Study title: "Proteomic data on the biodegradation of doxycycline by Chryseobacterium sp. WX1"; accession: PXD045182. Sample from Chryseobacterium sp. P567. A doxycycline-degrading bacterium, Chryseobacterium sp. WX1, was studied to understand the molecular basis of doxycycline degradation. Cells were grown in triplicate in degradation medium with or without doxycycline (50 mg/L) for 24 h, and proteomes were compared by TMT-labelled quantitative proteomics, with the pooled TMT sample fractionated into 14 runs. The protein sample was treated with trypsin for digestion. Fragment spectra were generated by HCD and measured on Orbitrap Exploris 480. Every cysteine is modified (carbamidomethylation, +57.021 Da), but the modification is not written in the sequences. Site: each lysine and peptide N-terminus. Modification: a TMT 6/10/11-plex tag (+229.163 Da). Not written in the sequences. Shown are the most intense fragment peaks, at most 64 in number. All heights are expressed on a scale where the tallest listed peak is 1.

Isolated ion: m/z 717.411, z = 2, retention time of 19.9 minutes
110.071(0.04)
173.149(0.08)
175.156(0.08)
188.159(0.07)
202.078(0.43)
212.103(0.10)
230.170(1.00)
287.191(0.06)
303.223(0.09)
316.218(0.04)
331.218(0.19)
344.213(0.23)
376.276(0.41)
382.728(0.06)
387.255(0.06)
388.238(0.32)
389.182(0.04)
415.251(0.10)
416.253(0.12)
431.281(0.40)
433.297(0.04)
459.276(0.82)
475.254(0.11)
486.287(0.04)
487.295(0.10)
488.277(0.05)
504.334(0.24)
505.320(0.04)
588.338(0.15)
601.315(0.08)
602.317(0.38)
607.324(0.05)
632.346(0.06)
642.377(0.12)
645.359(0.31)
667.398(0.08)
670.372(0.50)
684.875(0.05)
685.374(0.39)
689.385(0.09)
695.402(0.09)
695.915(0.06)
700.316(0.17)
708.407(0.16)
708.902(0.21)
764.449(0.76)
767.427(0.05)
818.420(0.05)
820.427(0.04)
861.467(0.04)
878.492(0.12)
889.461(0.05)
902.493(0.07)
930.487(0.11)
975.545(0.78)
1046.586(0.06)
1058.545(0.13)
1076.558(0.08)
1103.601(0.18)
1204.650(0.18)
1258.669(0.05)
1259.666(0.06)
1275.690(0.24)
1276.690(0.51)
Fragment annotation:
ion	m/z
internal PN	212.103
intact tag	230.170
a1	303.223
b1	331.218
y1	376.276
y4^2	382.728
b2	388.238
internal PYQ	389.182
a3	431.281
b3	459.276
y6^2	488.277
y2	504.334
a5	642.377
y3	667.398
b5	670.372
precursor-18^2	708.407
precursor-17^2	708.902
y4	764.449
b6	767.427
y5-17	861.467
y5	878.492
a7	902.493
b7	930.487
y6	975.545
y7	1046.586
b8	1058.545
y8	1103.601
Potential peptides:
#1 TGAPNPYQK [0.99]
Explained intensity: 60%; Residues whose order the peaks leave open: none